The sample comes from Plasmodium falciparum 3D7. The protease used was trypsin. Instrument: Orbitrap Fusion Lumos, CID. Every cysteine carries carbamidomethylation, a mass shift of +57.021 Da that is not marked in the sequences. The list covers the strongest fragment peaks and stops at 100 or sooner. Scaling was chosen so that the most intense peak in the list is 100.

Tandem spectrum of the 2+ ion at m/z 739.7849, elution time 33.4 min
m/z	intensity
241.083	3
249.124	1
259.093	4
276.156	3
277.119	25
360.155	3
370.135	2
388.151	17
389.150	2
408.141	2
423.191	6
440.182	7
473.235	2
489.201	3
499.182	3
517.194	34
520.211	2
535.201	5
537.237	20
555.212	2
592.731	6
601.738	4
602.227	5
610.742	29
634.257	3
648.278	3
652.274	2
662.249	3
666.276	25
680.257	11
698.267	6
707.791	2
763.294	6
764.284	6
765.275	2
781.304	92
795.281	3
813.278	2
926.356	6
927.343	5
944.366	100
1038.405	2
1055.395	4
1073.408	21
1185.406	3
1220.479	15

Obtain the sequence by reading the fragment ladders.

The precursor, m/z 739.7849 with charge state 2+, has neutral mass 1477.555 Da.

In the y series, reading runs from the C-terminus and begins at water plus a proton (19.018):
y2 276.156: +257.138 = maybe E + K, or R + T; order not shown
y3 423.191: +147.035 = M(+15.99)
y4 537.237: +114.046 = N
y5 666.276: +129.039 = E
y6 781.304: +115.028 = D
y7 944.366: +163.062 = Y
y8 1073.408: +129.042 = E
y9 1220.479: +147.071 = F
The gap from the last y ion to the whole peptide (MH+) is 258.08, which corresponds to maybe E + E

The b series goes from the N-terminus, and its starting value is a proton (1.007):
b2 259.093: +258.086 = maybe E + E
b4 535.201: +276.108 = maybe E + F; order not shown
b5 698.267: +163.066 = Y

These singly charged ions give only part of the sequence: [258.086]FEYDENM(+15.99)[257.138].

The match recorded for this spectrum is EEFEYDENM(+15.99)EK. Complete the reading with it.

258.086: EE, 258.085 by calculation
257.138: EK, 257.138 by calculation
Total: 1477.556 Da calculated, 1477.555 Da from the precursor.

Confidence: 99%
Assigned peaks:
241.083 b2-H2O
249.124 internal EF-CO
259.093 b2
276.156 y2
277.119 internal EF
388.151 b3-H2O
408.141 internal EYD
423.191 y3
440.182 internal FEY
473.235 y4-CH4SO
517.194 b4-H2O
520.211 y4-NH3
535.201 b4
537.237 y4
555.212 internal FEYD
601.738 y9-H2O^2
602.227 y9-NH3^2
610.742 y9^2
666.276 y5
680.257 b5-H2O
698.267 b5
707.791 precursor-CH4SO^2
763.294 y6-H2O
764.284 y6-NH3
781.304 y6
795.281 b6-H2O
926.356 y7-H2O
927.343 y7-NH3
944.366 y7
1055.395 y8-H2O
1073.408 y8
1185.406 b9-H2O
1220.479 y9